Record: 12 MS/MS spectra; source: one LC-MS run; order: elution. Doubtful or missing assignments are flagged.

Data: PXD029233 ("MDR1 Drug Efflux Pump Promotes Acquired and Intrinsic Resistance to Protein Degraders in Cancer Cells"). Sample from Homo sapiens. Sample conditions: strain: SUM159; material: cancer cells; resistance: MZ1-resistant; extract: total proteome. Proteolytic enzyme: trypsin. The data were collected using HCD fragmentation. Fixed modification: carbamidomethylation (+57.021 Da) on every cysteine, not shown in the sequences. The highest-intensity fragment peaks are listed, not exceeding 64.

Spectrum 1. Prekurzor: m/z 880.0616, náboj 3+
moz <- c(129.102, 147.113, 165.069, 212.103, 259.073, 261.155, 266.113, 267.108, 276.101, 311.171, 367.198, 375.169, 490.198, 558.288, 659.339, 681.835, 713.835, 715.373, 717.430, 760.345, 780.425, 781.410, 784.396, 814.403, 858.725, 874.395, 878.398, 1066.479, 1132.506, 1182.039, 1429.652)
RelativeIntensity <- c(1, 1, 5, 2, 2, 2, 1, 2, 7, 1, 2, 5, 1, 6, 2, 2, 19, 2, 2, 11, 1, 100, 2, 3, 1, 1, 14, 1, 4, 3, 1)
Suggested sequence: M[+15.9949]QVDQEEPHVEEQQQQTPAENK
How sure: 90%
Calculated mass: 2637.1613 Da | Backbone bonds with an ion: 8 of 21 | Taxon: Homo sapiens | Neutral mass: 2637.163 Da
Peak labels: 129.102 y1-H2O, 147.113 y1, 212.103 b2-CH4SO, 259.073 b2-NH3, 261.155 y2, 276.101 b2, 311.171 b3-CH4SO, 375.169 b3, 490.198 b4, 558.288 y5, 659.339 y6, 858.725 prec-CH4SO³⁺, 1066.479 y18-NH3²⁺, 1132.506 y19²⁺, 1182.039 y20²⁺, 1429.652 y12

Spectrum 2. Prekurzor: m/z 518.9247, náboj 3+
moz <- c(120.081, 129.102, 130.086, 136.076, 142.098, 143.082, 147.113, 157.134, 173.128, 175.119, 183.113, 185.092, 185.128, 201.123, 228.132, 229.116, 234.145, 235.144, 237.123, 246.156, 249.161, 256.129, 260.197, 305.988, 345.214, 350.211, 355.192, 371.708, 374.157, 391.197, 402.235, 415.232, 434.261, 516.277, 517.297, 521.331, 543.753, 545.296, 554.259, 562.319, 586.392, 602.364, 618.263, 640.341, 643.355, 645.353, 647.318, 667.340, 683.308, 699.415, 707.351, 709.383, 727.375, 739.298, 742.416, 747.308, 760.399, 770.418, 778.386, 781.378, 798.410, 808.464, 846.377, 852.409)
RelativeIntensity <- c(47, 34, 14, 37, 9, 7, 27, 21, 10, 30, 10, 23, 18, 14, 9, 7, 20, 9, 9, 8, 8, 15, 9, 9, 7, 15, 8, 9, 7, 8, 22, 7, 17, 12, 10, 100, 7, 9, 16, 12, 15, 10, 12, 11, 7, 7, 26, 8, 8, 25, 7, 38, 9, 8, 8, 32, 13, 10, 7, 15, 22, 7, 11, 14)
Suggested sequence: M[+15.9949]RQGEEVFQSLSK
How sure: 99%
Calculated mass: 1553.7508 Da | Backbone bonds with an ion: 7 of 12 | Taxon: Homo sapiens | Neutral mass: 1553.752 Da
Peak labels: 120.081 Imm-F, 129.102 y1-H2O, 130.086 y1-NH3, 147.113 y1, 234.145 y2, 374.157 b6²⁺, 434.261 y4, 545.296 y5-NH3, 562.319 y5, 618.263 b5, 683.308 b6-CH4SO, 709.383 y6, 747.308 b6, 846.377 b7

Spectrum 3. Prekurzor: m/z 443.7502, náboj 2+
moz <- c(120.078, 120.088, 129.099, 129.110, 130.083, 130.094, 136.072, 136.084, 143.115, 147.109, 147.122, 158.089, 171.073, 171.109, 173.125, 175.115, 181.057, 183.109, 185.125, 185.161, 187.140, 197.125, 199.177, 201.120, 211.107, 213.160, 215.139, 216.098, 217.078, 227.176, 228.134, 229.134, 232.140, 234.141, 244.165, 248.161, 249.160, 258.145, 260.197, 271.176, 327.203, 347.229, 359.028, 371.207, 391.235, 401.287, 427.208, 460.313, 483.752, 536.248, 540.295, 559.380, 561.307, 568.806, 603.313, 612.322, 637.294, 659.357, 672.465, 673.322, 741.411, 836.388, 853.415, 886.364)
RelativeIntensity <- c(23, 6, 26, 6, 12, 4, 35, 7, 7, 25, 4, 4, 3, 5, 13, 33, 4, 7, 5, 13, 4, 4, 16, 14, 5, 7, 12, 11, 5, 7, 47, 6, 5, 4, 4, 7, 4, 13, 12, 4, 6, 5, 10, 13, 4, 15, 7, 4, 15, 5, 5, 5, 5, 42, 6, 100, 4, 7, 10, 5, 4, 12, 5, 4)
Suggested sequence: LNNAIWR
How sure: 30%
Neutral mass: 885.486 Da
Peak labels: 211.107 b2-NH3, 228.134 b2, 659.357 y5

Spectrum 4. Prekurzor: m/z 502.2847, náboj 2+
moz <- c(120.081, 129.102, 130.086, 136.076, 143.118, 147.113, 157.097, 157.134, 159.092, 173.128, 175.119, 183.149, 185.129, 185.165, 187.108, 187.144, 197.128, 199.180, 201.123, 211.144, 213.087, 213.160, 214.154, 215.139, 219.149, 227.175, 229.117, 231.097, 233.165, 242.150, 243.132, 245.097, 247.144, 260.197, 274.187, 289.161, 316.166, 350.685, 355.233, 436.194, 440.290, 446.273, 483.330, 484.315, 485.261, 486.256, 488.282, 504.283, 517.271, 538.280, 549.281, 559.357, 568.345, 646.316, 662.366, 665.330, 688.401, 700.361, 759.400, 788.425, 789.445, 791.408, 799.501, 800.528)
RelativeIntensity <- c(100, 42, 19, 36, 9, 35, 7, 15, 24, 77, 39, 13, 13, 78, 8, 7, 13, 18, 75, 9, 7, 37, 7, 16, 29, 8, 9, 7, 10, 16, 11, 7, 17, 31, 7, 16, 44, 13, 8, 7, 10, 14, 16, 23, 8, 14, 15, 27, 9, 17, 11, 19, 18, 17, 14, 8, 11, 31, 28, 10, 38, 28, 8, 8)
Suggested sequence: VLELICTR
How sure: 99%
Calculated mass: 1002.5532 Da | Backbone bonds with an ion: 5 of 7 | Taxon: Homo sapiens | Neutral mass: 1002.555 Da
Peak labels: 175.119 y1, 185.165 a2, 213.160 b2, 436.194 y3, 549.281 y4, 662.366 y5, 791.408 y6

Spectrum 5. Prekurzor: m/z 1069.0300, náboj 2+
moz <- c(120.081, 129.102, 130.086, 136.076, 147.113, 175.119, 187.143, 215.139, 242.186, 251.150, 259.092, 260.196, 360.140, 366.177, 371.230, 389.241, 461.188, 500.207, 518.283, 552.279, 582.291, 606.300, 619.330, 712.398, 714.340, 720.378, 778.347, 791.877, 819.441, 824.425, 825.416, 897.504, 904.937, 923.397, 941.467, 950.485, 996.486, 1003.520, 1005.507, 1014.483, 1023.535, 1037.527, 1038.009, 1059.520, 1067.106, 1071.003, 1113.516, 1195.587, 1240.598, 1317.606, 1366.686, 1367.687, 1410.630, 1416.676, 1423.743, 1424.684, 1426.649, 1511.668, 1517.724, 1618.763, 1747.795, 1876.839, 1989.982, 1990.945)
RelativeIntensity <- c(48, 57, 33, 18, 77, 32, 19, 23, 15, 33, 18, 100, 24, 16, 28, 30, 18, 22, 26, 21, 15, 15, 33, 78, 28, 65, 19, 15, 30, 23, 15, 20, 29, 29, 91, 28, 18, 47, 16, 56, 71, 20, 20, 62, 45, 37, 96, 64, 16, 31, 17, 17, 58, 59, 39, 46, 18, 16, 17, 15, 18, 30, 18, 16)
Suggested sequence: IVDRIDNDGDGFVTTEELK at M+1
How sure: 90%
Calculated mass: 2135.0382 Da | Backbone bonds with an ion: 11 of 18 | Neutral mass: 2136.045 Da (M+1 peak)
Peak labels: 120.081 Imm-F, 129.102 y1-H2O, 130.086 y1-NH3, 147.113 y1, 242.186 y2-H2O, 259.092 internal EE, 260.196 y2, 360.140 internal TEE, 371.230 y3-H2O, 389.241 y3, 461.188 internal TTEE, 518.283 y4, 619.330 y5, 712.398 b6, 720.378 y6, 819.441 y7, 904.937 y16²⁺, 941.467 b8, 1023.535 y9, 1059.520 prec-H2O²⁺, 1113.516 b10, 1195.587 y11, 1317.606 b12, 1416.676 b13, 1517.724 b14, 1618.763 b15, 1876.839 b17

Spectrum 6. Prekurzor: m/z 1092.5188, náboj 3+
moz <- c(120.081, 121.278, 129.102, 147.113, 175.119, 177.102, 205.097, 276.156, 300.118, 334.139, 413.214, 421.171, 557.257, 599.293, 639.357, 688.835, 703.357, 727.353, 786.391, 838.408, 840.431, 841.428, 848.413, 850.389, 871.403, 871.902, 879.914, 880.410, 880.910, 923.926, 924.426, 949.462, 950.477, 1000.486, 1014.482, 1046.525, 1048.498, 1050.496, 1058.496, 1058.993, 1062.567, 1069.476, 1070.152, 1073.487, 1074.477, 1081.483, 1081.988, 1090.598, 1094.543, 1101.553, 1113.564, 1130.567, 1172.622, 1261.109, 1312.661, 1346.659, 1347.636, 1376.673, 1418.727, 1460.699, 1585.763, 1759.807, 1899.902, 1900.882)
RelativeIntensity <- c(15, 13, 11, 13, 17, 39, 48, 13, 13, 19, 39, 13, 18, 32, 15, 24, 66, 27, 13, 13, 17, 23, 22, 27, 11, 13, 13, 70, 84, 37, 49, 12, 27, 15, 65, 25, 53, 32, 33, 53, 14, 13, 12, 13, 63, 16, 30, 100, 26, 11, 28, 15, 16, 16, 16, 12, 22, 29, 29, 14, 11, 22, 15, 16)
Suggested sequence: AADGPGDRFIIGESQAGEQPTQTVM[+15.9949]PGQVM[+15.9949]R
How sure: 90%
Calculated mass: 3274.5347 Da | Backbone bonds with an ion: 10 of 30 | Taxon: Homo sapiens | Neutral mass: 3274.535 Da
Peak labels: 120.081 Imm-F, 175.119 y1, 639.357 y6-CH4SO, 688.835 y12²⁺, 703.357 y6, 786.391 y7-CH4SO, 850.389 y7, 949.462 y8, 1000.486 b10, 1050.496 y9, 1073.487 y20-NH3²⁺, 1081.988 y20²⁺, 1113.564 b11, 1312.661 y12-CH4SO, 1346.659 y24²⁺, 1376.673 y12, 1585.763 b16, 1899.902 b19

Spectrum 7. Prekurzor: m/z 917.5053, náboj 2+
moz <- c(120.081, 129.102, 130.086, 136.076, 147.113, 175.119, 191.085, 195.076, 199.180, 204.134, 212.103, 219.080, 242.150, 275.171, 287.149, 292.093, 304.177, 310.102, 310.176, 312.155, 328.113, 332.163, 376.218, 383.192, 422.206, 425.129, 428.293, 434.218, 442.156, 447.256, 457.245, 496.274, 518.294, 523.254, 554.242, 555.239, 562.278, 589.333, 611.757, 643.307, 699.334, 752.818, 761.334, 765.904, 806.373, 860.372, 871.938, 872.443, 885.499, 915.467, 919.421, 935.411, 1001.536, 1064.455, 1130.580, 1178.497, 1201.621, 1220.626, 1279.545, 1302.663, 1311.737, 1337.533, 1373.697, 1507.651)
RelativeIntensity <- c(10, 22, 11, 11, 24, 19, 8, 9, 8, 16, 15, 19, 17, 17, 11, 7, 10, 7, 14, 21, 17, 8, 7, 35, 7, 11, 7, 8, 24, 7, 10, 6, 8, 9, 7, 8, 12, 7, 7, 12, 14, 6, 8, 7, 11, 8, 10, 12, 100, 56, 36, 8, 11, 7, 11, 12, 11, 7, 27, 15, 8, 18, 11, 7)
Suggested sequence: FRPLQLETINVTM[+15.9949]AGK
How sure: 90%
Calculated mass: 1832.9819 Da | Backbone bonds with an ion: 6 of 15 | Taxon: Homo sapiens | Neutral mass: 1832.996 Da
Peak labels: 120.081 Imm-F, 129.102 y1-H2O, 130.086 y1-NH3, 147.113 y1, 204.134 y2, 275.171 y3, 287.149 b2-NH3, 304.177 b2, 422.206 y4, 523.254 y5, 885.499 prec-CH4SO²⁺, 1302.663 y12-H2O, 1311.737 b11

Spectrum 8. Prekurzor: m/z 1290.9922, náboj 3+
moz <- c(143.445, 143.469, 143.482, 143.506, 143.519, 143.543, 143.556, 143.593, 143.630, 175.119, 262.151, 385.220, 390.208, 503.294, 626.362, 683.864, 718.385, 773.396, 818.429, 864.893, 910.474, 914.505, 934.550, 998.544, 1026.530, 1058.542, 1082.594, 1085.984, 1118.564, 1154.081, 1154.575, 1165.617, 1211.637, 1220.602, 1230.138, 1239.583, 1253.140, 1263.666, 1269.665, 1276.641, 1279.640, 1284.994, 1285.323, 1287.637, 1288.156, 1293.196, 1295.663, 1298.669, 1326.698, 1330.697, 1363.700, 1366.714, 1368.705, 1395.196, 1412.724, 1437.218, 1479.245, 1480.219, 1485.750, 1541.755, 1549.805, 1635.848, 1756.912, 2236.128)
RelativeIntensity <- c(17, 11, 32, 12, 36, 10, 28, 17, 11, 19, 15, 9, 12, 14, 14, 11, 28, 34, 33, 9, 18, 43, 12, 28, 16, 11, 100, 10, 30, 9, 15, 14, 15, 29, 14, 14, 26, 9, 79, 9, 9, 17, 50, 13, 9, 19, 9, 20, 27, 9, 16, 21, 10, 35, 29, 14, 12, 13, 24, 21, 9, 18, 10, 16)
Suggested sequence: RVEIQM[+15.9949]PKPAEAPTAPSPAQTLENSEPAPVSQLQSR
How sure: 99%
Calculated mass: 3869.9582 Da | Backbone bonds with an ion: 20 of 35 | Taxon: Homo sapiens | Neutral mass: 3869.955 Da
Peak labels: 175.119 y1, 262.151 y2, 385.220 b3, 390.208 y3, 503.294 y4, 626.362 b5, 683.864 b12²⁺, 718.385 y6, 773.396 b6, 818.429 b15²⁺, 910.474 b17²⁺, 914.505 y8, 934.550 b8-CH4SO, 998.544 b8, 1026.530 y19²⁺, 1058.542 b20²⁺, 1082.594 y10, 1118.564 y21²⁺, 1154.081 y22²⁺, 1154.575 y22²⁺+i, 1165.617 b22²⁺, 1211.637 y11, 1230.138 b23²⁺, 1253.140 y24²⁺, 1269.665 prec-CH4SO³⁺, 1279.640 y25-H2O²⁺, 1284.994 prec-H2O³⁺, 1285.323 prec-NH3³⁺, 1298.669 y12, 1366.714 b12, 1395.196 b26²⁺, 1412.724 y13, 1437.218 y28²⁺, 1479.245 b28²⁺, 1541.755 y14, 1549.805 y30²⁺, 1635.848 b15, 2236.128 y21

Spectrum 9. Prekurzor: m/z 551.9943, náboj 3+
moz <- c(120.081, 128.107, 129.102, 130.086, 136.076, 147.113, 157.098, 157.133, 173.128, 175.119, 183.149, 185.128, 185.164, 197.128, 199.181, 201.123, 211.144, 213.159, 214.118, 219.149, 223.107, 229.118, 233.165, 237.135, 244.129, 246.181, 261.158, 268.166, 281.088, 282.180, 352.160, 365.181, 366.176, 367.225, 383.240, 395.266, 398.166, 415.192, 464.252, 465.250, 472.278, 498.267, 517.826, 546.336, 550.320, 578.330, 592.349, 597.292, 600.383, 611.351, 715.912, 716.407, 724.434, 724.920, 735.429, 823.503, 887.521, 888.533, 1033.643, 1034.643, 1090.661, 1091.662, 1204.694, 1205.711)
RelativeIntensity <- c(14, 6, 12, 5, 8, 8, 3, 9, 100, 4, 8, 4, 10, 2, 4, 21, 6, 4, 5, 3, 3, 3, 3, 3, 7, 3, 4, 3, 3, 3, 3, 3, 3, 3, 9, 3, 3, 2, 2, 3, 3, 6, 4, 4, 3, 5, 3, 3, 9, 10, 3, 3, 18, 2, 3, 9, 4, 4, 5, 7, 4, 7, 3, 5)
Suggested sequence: AIPLAIFQAEPTVRK
How sure: 90%
Calculated mass: 1652.9614 Da | Backbone bonds with an ion: 5 of 14 | Taxon: Homo sapiens | Neutral mass: 1652.961 Da
Peak labels: 120.081 Imm-F, 129.102 y1-H2O, 130.086 y1-NH3, 147.113 y1, 157.133 a2, 185.128 b2, 282.180 b3, 395.266 b4, 600.383 y5, 735.429 y13²⁺

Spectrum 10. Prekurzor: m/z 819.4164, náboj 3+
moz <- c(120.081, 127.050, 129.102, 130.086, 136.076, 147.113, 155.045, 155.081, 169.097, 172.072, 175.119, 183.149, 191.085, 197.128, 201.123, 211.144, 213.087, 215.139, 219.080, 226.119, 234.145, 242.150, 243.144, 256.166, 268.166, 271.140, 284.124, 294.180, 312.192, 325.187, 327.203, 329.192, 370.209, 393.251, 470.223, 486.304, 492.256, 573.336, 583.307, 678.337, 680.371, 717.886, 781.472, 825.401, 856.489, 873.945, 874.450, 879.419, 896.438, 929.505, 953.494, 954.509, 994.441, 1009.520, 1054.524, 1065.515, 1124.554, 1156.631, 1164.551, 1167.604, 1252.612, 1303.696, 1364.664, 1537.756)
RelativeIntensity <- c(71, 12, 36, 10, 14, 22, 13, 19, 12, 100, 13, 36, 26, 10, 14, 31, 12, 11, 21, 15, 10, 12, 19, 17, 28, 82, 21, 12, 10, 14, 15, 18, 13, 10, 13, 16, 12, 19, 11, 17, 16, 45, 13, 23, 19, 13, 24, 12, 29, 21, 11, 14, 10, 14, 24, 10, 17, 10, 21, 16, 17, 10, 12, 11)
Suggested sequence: M[+15.9949]AGQM[+15.9949]LLQTFFNIDQISPNKK
How sure: 90%
Calculated mass: 2455.2240 Da | Backbone bonds with an ion: 7 of 20 | Taxon: Homo sapiens | Neutral mass: 2455.227 Da
Peak labels: 120.081 Imm-F, 129.102 y1-H2O, 130.086 y1-NH3, 147.113 y1, 155.081 b2-CH4SO, 191.085 a2, 219.080 b2, 486.304 y4, 573.336 y5, 929.505 y8, 1156.631 y10, 1303.696 y11
Looks chimeric with: AALEQDLAFWYGPR (2+), giving 175.119 y1, 256.166 b3, 329.192 y3, 492.256 y4, 678.337 y5, 825.401 y6, 896.438 y7, 1009.520 y8, 1124.554 y9, 1252.612 y10

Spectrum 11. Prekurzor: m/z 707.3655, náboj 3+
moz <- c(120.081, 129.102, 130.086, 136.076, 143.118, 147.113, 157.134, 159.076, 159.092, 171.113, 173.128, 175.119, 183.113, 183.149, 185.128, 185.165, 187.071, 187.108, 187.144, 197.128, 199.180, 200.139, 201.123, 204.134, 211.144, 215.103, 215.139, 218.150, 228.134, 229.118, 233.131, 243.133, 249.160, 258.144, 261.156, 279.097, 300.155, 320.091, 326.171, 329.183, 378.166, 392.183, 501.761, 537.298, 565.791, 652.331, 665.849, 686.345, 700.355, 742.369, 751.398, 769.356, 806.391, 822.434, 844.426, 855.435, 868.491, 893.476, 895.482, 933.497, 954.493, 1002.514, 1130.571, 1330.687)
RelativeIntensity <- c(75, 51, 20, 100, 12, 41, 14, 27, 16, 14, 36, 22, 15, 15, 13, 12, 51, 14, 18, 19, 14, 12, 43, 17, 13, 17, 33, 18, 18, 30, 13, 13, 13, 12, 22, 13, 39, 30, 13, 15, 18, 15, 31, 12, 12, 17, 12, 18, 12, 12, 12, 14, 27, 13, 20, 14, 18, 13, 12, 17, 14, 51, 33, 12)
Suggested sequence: DALYDVITVGAPAAHFQGFK
How sure: 90%
Calculated mass: 2119.0738 Da | Backbone bonds with an ion: 6 of 19 | Taxon: Homo sapiens | Neutral mass: 2119.075 Da
Peak labels: 120.081 Imm-F, 129.102 y1-H2O, 130.086 y1-NH3, 136.076 Imm-Y, 147.113 y1, 159.076 a2, 187.071 b2, 228.134 internal VGA, 258.144 internal TVG, 300.155 b3, 329.183 internal TVGA, 378.166 internal YDV, 392.183 internal LYD, 501.761 y9²⁺, 565.791 y11²⁺, 665.849 y13²⁺, 1002.514 y9, 1130.571 y11, 1330.687 y13

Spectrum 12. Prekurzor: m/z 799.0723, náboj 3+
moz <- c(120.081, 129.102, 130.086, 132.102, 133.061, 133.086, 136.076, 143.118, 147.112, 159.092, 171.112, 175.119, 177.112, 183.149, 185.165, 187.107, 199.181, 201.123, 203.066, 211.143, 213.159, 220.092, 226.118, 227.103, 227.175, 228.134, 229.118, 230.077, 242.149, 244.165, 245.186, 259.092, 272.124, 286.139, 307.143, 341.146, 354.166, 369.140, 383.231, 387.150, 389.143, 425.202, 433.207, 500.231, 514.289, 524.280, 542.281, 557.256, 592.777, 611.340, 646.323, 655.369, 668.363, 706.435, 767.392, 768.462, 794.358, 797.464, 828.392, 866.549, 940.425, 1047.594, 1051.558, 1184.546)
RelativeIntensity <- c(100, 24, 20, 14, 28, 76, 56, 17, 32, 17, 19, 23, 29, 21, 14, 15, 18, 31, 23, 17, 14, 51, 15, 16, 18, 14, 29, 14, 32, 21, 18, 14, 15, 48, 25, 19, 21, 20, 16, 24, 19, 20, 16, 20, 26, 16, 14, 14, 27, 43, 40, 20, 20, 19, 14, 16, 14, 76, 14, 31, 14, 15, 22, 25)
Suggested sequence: EELAVLLLQSDPFFM[+15.9949]PEICK
How sure: 90%
Calculated mass: 2394.1851 Da | Backbone bonds with an ion: 8 of 19 | Taxon: Homo sapiens | Neutral mass: 2394.195 Da
Peak labels: 120.081 Imm-F, 129.102 y1-H2O, 130.086 y1-NH3, 147.112 y1, 259.092 b2, 307.143 y2, 354.166 b3-H2O, 425.202 b4-H2O, 514.289 a5, 542.281 b5, 592.777 y9²⁺, 646.323 y5, 655.369 b6, 940.425 y7, 1184.546 y9